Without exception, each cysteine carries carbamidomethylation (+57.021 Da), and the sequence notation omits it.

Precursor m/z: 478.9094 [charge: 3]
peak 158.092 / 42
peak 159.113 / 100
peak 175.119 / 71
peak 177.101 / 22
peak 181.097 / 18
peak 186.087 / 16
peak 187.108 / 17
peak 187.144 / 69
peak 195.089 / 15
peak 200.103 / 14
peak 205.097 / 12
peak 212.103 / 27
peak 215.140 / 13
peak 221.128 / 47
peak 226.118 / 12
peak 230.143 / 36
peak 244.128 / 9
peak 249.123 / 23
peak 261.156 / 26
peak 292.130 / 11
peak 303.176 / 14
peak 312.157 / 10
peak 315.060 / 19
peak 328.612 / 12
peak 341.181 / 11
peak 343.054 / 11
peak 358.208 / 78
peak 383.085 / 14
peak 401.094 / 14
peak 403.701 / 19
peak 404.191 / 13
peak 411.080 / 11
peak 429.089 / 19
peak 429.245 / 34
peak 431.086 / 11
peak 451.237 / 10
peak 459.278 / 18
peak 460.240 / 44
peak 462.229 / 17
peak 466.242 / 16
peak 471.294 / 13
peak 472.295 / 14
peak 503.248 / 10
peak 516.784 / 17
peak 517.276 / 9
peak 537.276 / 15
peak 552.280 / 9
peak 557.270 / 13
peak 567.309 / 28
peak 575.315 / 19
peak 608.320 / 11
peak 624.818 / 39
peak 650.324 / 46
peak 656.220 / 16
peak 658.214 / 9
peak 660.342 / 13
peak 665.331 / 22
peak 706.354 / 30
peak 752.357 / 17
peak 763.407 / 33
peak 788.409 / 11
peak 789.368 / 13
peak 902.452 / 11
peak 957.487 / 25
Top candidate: SVYQGHLFVNDR (confidence 95%)
Mods: none
Elemental formula: C64H95N19O19
Monoisotopic mass: 1433.7052 Da
Bonds covered: 6 of 11
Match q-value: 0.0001
Protein's organism: Ruegeria pomeroyi
Precursor neutral mass: 1433.706 Da
Order not fixed by the main ion series: S1-V2, Y3-Q4, G5-H6, F8-V9, N10-D11
Identified fragments:
ion	m/z
y1-NH3	158.092
a2	159.113
y1	175.119
b2	187.108
y3	404.191
y5	650.324
y11-H2O²⁺	665.331
y6	763.407
y8	957.487

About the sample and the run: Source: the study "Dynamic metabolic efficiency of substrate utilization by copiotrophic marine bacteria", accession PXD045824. Species in the dataset: Alteromonas macleodii and Ruegeria pomeroyi DSS-3. Experimental condition: strain: DSS-3; material: cells; medium: acetate. The enzyme used for digestion was trypsin. Note that the instrument was Orbitrap Fusion.